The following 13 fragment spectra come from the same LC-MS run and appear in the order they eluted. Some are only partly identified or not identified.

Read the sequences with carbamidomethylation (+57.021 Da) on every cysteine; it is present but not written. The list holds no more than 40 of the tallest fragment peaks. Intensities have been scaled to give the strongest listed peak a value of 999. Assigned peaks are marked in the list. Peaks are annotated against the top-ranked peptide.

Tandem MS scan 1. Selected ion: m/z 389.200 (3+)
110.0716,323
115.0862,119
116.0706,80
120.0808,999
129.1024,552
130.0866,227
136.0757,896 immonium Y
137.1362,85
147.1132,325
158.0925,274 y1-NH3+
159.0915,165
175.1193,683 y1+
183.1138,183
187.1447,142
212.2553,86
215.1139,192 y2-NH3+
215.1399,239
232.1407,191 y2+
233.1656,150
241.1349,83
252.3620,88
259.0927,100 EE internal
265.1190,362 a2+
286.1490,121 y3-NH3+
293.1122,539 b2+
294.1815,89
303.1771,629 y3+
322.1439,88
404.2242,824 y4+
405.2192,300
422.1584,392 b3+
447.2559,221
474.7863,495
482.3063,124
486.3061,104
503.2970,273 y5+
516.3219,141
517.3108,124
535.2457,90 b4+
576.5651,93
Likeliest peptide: YEELQVTAGR - 99%
Modified residues: none
Chemical formula: C50H80N14O18
Share of listed intensity explained: 50%
Cleavages seen: 8 of 9

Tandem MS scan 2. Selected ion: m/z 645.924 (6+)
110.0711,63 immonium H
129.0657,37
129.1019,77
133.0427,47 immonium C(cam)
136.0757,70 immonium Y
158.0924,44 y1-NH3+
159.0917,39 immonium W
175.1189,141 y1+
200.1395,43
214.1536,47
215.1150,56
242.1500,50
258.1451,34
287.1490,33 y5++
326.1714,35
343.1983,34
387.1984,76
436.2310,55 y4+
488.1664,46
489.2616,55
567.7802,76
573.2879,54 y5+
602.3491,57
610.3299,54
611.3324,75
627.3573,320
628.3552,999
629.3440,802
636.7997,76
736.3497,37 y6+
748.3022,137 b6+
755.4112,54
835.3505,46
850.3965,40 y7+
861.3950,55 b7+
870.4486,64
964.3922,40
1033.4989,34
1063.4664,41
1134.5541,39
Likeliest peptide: SRTCQDINECETTNECREDEM[+15.9949]CWNYHGGFR - 60%; else something unlisted - 40%

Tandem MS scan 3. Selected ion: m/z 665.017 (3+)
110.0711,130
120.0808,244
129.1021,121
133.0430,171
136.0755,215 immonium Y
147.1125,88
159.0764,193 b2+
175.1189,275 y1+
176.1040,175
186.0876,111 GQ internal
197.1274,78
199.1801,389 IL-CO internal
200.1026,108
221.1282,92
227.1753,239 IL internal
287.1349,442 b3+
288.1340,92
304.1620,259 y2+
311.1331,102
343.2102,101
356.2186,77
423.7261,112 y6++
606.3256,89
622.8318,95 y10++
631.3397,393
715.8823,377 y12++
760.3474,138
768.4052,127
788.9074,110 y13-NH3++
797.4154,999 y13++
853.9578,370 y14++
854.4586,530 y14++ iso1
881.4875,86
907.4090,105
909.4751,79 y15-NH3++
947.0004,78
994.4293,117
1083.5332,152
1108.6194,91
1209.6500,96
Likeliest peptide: TGQIYVSGILDREKEER - 99%
Modified residues: none
Chemical formula: C85H141N25O30
Share of listed intensity explained: 61%
Cleavages seen: 8 of 16
Taxon: Homo sapiens

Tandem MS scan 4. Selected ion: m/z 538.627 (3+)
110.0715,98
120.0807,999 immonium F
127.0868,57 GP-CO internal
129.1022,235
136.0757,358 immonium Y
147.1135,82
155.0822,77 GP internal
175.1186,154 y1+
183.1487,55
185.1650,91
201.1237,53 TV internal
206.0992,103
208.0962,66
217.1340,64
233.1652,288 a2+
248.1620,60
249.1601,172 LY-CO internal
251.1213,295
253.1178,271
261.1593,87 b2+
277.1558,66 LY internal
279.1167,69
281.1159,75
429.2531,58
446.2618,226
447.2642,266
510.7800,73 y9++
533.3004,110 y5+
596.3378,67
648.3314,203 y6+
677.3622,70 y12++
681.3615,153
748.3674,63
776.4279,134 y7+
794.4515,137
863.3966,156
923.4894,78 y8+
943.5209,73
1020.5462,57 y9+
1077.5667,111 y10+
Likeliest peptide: FLYLGPFKDSATVR - 99%
Modified residues: none
Chemical formula: C77H116N18O20
Share of listed intensity explained: 53%
Cleavages seen: 8 of 13
Taxon: Homo sapiens

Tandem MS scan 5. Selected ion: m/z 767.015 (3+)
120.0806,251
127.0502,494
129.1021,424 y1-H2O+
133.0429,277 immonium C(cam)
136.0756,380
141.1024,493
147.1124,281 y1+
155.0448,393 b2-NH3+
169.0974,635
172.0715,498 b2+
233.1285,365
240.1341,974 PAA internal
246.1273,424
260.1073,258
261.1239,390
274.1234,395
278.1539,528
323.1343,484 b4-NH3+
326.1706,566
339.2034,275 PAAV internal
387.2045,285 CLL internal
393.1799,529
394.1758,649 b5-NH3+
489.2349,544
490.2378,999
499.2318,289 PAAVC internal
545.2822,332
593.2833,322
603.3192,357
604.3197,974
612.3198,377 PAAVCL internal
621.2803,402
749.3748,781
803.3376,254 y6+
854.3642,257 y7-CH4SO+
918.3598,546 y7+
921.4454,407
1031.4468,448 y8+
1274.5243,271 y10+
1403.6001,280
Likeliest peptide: GNPAAVCLLENELDEDM[+15.9949]HQK - 90%
Modified residues: oxidation on M17
Chemical formula: C94H151N27O36S2
Share of listed intensity explained: 39%
Cleavages seen: 6 of 19
Taxon: Homo sapiens

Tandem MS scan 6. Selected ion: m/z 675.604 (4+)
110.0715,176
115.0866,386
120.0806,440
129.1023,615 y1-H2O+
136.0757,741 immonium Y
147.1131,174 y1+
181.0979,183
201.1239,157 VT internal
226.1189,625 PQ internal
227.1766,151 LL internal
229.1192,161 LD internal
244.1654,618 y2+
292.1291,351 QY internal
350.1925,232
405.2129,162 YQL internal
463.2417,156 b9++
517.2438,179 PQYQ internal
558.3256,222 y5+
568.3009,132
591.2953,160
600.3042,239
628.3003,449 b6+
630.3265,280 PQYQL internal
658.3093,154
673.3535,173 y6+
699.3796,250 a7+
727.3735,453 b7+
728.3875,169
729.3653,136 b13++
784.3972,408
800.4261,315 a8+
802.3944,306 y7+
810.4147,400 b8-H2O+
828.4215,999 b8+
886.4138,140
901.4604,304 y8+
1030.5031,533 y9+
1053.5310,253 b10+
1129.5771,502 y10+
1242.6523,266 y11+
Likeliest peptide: GGLDREVTPQYQLLVEVEDKGEPK - 99%
Modified residues: none
Chemical formula: C118H191N31O41
Share of listed intensity explained: 78%
Cleavages seen: 14 of 23
Taxon: Homo sapiens

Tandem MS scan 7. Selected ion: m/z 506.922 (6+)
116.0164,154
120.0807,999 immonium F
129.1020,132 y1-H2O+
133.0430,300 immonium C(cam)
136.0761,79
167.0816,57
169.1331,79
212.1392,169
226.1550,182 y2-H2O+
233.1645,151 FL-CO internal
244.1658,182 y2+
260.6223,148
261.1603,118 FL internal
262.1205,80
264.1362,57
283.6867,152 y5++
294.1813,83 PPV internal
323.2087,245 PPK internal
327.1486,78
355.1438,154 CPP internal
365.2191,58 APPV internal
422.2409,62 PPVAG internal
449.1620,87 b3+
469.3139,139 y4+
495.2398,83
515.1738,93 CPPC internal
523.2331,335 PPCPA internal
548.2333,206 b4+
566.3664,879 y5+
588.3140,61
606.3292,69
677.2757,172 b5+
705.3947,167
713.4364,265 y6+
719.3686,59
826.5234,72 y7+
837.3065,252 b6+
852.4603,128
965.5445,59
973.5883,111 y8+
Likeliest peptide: KCCVECPPCPAPPVAGPSVFLFPPKPK - 90%
Modified residues: only the fixed ones
Chemical formula: C138H214N34O35S4
Share of listed intensity explained: 78%
Cleavages seen: 10 of 26
Taxon: Homo sapiens

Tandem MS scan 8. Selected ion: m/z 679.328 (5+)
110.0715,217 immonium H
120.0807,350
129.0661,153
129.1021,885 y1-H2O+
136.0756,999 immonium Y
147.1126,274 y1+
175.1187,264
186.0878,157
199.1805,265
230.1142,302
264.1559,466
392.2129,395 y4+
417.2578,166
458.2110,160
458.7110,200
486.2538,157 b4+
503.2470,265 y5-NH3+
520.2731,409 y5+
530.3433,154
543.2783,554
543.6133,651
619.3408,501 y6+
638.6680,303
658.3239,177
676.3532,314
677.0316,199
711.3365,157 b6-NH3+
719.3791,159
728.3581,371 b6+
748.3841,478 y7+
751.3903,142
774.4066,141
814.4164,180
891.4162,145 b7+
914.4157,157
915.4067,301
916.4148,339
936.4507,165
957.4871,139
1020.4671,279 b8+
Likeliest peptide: KDIENQYETQITQIEHEVSSSGQEVQSSAK - 90%
Modified residues: none
Chemical formula: C141H226N40O57
Share of listed intensity explained: 46%
Cleavages seen: 9 of 29
Taxon: Homo sapiens

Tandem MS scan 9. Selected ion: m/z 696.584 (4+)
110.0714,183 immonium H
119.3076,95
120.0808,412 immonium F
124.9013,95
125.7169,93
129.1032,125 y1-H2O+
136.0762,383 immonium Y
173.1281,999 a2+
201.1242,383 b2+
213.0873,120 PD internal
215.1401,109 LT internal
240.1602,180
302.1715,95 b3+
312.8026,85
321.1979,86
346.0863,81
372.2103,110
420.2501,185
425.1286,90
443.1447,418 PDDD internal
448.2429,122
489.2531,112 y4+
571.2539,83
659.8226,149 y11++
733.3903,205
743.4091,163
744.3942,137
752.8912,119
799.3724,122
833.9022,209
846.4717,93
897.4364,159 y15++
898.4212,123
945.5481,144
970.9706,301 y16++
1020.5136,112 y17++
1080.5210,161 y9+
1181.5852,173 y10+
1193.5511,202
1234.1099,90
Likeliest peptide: SLTPDDDVFQYLAHTYASRNPNMK - 90%
Modified residues: none
Chemical formula: C122H183N33O40S
Share of listed intensity explained: 60%
Cleavages seen: 9 of 23
Taxon: Homo sapiens

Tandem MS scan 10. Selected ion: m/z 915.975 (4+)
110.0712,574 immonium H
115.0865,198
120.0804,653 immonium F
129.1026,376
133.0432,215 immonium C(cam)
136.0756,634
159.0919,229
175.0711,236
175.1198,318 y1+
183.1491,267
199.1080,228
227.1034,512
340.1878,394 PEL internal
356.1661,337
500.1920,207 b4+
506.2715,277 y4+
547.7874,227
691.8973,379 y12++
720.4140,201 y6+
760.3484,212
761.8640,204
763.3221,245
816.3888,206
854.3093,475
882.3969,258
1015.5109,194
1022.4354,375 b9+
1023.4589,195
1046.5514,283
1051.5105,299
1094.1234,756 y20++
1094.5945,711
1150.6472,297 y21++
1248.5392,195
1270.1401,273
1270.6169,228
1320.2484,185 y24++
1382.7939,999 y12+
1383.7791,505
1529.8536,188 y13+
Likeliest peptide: THTCPPCPAPELLGGPSVFLFPPKPKDTLMISR - 90%
Modified residues: only the fixed ones
Chemical formula: C166H262N42O45S3
Share of listed intensity explained: 44%
Cleavages seen: 9 of 32

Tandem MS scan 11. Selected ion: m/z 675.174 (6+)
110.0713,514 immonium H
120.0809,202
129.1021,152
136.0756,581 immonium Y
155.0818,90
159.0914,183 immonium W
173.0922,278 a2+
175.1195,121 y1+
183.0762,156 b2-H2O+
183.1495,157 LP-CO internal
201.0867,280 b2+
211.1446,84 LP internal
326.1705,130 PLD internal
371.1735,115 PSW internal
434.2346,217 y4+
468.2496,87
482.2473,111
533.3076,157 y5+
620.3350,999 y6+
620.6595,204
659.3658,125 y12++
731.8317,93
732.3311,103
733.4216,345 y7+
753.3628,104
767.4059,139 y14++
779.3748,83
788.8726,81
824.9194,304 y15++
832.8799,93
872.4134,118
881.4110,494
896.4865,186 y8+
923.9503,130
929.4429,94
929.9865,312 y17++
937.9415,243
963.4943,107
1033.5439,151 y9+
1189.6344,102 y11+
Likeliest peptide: EALPSWLHWDSQSHTLEGLPLDTDKGVHYISVSATR - 90%
Modified residues: none
Chemical formula: C181H273N49O57
Share of listed intensity explained: 69%
Cleavages seen: 13 of 35
Taxon: Homo sapiens

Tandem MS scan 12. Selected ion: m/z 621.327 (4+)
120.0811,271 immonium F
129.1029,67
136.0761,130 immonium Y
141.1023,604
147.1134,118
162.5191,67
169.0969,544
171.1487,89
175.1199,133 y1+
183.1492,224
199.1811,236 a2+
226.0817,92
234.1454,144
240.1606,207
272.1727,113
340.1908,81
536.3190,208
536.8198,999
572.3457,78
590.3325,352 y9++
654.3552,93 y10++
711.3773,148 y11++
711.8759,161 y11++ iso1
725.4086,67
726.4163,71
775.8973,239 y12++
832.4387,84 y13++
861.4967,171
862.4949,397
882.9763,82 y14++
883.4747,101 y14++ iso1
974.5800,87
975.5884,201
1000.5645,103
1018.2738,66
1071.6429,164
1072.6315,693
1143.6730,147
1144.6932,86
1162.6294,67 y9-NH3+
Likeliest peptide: IIGGEFTTIENQPWFAAIYRR - 90%
Modified residues: none
Chemical formula: C116H172N30O31
Share of listed intensity explained: 26%
Cleavages seen: 7 of 20
Taxon: Homo sapiens

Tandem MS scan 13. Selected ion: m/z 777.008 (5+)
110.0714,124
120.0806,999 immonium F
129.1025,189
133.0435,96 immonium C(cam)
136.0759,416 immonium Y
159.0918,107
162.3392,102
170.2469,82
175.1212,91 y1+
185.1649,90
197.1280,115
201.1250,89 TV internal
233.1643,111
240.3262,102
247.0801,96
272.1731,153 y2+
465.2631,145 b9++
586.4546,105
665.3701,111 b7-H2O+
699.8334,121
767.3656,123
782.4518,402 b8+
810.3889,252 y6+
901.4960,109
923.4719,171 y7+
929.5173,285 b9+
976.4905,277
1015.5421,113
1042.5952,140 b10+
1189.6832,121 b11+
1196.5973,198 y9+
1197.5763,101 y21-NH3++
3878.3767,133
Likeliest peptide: RTVAAPSVFIFPPSDEQLKSGTASVVCLLNNFYPR - 90%
Modified residues: only the fixed ones
Chemical formula: C176H274N46O51S
Share of listed intensity explained: 64%
Cleavages seen: 9 of 34
Taxon: Homo sapiens

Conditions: The sample comes from Homo sapiens. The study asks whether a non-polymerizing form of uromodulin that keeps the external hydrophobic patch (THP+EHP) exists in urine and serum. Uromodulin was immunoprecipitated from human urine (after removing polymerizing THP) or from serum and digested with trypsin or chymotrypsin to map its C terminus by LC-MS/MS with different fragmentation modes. Recorded for this sample: material: urine; method: Orbitrap Exploris 480, FAIMS 3 compensation voltages, 180 min gradient. Proteins were cut into peptides with trypsin. Acquired with HCD fragmentation.